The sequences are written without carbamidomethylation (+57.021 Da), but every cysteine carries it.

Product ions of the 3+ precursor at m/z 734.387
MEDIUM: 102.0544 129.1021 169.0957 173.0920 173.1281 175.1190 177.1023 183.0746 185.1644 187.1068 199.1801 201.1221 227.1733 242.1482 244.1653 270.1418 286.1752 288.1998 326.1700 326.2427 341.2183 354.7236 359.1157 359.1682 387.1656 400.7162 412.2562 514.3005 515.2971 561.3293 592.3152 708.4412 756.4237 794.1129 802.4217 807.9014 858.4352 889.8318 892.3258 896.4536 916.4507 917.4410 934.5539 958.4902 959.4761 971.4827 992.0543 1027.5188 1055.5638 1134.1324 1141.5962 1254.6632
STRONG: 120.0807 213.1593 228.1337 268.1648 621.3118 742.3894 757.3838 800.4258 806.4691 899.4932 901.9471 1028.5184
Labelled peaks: 169.10 b2-H2O; 175.12 y1; 187.11 b2; 268.16 b3-H2O; 286.18 b3; 592.32 y10++; 742.39 y13++; 807.90 y14++; 858.44 y15++; 901.95 y16++; 958.49 y17++
Likeliest peptide: VSVISTMATQPPMIADDLRR - high
Modified residues: none
Formula: C93H161N27O30S2
Theoretical neutral mass: 2200.1344 Da
Intensity explained: 19%
Cleavages seen: 8 of 19
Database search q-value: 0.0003
Neutral mass: 2200.139 Da
Another precursor seems to contribute: VILIGNVGADPEIR/2 at m/z 733.42, with 213.16 b2; 326.24 b3; 514.30 y4; 757.38 y7; 1027.52 y10

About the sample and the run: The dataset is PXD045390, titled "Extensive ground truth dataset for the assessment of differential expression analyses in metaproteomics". Protease used: trypsin. Instrument used: Orbitrap Exploris 480. Fragmentation used: HCD.